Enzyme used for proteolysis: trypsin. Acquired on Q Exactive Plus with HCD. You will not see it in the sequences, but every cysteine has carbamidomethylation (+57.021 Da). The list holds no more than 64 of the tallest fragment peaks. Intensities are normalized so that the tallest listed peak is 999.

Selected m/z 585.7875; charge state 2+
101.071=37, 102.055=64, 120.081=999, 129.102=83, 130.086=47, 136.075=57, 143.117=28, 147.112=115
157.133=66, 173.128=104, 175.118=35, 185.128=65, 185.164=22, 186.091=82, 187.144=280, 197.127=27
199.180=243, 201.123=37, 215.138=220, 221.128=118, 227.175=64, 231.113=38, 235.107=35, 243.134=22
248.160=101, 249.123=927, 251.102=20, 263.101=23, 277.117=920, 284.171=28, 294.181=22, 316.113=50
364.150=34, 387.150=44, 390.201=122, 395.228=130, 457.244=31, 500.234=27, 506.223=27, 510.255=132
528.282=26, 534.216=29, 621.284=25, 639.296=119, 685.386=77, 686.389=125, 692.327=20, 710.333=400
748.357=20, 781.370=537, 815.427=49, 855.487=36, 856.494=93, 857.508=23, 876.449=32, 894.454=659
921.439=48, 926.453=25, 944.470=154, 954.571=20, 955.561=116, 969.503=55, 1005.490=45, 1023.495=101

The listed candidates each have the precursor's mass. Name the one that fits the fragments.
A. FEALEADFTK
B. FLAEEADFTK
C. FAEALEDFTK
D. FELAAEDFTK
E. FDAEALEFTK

D, sequence FELAAEDFTK.

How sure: 99%
Assigned peaks: {"147.112": "y1", "248.160": "y2", "395.228": "y3", "510.255": "y4", "639.296": "y5", "710.333": "y6", "781.370": "y7", "894.454": "y8", "1023.495": "y9", "277.117": "b2", "390.201": "b3", "129.102": "y1-H2O", "130.086": "y1-NH3", "621.284": "y5-H2O", "692.327": "y6-H2O", "876.449": "y8-H2O", "1005.490": "y9-H2O", "249.123": "a2", "157.133": "LA-CO internal", "185.128": "LA internal", "215.138": "EL-CO internal", "235.107": "DF-CO internal", "243.134": "EL internal", "263.101": "DF internal", "316.113": "AED internal", "364.150": "DFT internal", "387.150": "AAED internal", "102.055": "imm(E)", "120.081": "imm(F)"}